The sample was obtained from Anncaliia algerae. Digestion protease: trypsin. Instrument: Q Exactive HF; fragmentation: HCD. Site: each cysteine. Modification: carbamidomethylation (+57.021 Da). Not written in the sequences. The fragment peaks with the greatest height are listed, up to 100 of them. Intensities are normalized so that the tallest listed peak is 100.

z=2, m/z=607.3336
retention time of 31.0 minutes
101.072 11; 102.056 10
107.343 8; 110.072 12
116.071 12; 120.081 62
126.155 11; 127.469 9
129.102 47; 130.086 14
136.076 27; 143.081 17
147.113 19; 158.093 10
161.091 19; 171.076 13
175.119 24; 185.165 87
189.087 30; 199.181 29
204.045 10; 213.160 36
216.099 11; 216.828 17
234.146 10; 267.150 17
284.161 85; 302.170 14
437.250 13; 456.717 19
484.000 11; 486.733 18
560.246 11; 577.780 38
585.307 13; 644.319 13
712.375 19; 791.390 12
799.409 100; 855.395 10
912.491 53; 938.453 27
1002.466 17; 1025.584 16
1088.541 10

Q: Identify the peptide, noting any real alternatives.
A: STLISQFVYR (high)

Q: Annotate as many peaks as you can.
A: y6 at 799.409, b3-18 at 284.161, immonium F at 120.081, y7 at 912.491, b2 at 189.087, immonium Y at 136.076, y1 at 175.119, y5 at 712.375, a2 at 161.091, y8 at 1025.584, b3 at 302.170, b2-18 at 171.076, y3 at 437.250, immonium Q at 101.072, int. SQ at 216.099, y1-17 at 158.093

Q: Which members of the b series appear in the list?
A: b2 and b3.

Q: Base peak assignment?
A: That peak, m/z 799.409, is y6: the last 6 residues (SQFVYR), charge 1+.